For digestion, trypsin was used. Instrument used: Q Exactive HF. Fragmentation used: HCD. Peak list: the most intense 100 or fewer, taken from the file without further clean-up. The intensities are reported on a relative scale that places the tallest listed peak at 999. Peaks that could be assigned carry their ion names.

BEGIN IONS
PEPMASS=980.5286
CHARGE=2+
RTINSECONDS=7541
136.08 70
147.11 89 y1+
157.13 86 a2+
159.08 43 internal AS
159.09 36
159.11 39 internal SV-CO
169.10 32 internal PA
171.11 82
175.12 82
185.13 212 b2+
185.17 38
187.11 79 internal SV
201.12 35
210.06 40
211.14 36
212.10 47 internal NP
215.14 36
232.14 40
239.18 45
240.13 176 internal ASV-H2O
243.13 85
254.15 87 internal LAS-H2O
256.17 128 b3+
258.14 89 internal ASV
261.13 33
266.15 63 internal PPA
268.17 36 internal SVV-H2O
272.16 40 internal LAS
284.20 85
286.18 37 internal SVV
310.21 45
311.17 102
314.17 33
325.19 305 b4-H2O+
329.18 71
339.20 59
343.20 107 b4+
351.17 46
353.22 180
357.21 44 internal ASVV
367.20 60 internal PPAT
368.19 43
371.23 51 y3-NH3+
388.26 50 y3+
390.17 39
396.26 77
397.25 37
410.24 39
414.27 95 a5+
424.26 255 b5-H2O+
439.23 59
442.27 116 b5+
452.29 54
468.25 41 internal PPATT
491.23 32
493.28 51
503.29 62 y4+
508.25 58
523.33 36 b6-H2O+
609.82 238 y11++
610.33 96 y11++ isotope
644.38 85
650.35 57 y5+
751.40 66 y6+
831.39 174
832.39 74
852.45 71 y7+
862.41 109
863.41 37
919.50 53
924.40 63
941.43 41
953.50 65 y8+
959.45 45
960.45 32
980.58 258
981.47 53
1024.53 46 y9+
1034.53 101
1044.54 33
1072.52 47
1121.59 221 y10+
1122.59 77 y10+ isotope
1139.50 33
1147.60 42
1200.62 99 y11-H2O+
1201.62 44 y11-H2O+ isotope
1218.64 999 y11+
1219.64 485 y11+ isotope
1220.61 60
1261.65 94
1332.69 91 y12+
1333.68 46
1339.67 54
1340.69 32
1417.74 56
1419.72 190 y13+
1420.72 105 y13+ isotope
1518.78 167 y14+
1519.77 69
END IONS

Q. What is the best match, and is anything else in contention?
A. ALASVVSNPPATTTFDQLK (99%)
Likely interfering peptide: LEAETGVNIDFQPTGTIR [z=2] - y1+ 175.12, b2+ 243.13, b3+ 314.17, y6+ 644.38, y8+ 919.50, y9+ 1034.53, y11+ 1261.65, y13+ 1417.74